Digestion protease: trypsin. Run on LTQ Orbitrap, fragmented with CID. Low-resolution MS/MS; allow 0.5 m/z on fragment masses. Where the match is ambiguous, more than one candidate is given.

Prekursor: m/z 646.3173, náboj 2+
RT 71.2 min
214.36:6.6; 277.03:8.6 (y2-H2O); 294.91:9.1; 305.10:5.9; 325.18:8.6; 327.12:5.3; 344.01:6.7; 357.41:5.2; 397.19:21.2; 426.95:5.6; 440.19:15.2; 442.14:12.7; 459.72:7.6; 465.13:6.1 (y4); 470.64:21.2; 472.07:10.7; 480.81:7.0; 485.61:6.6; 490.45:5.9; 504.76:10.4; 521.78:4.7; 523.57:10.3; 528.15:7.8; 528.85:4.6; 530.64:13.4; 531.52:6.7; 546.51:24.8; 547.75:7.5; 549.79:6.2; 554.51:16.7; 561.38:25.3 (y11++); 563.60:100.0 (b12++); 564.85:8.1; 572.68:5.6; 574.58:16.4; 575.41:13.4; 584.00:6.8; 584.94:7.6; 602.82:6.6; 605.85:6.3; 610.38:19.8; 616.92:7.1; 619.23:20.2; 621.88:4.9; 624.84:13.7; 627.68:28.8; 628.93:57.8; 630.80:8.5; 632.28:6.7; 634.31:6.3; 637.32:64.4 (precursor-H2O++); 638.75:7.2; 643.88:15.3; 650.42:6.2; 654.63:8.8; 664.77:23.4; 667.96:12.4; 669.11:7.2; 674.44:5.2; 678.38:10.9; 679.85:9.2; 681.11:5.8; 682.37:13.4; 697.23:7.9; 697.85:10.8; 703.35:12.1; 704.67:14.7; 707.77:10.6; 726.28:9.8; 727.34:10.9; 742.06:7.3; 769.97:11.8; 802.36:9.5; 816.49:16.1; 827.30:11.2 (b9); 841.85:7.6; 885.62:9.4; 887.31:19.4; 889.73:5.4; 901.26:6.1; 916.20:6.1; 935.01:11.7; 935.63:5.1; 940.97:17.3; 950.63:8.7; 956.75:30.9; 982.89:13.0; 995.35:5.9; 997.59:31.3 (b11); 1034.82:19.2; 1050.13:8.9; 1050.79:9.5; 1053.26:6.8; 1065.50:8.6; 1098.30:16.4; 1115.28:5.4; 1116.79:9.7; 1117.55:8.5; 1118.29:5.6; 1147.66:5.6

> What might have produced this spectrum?
AVADGAREGGLEF
P(correct): 0.99

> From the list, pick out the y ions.
y4 and y11.